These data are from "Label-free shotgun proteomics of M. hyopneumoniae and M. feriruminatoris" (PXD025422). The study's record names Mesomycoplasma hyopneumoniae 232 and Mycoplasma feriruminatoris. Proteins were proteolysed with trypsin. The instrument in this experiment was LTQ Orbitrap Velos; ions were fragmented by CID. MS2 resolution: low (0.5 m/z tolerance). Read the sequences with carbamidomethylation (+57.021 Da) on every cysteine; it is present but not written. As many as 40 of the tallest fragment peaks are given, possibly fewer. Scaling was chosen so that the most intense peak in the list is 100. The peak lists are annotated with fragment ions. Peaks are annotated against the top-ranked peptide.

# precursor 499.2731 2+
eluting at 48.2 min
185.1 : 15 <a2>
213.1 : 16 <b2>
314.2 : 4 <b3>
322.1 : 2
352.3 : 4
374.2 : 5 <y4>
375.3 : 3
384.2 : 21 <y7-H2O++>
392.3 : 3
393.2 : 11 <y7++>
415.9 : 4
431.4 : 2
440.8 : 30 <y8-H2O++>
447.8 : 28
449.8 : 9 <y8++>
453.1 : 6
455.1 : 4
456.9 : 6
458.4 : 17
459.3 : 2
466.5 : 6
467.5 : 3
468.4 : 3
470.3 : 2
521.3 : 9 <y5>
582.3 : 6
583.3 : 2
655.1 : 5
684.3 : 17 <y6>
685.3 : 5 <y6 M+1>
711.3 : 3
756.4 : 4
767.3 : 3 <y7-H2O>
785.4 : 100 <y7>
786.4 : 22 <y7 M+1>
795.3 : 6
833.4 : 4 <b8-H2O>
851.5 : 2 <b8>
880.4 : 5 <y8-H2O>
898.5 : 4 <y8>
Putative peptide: VLTYM[Oxidation]GGLK
P(correct): 99%
Precursor mass error: +0.2 ppm | Share of listed intensity explained: 70% | Source protein: Fructose-bisphosphate aldolase (fba, Q602D6) | Organism: Mesomycoplasma hyopneumoniae | Observed mass: 996.532 Da | Order not shown by the fragments: G6-L8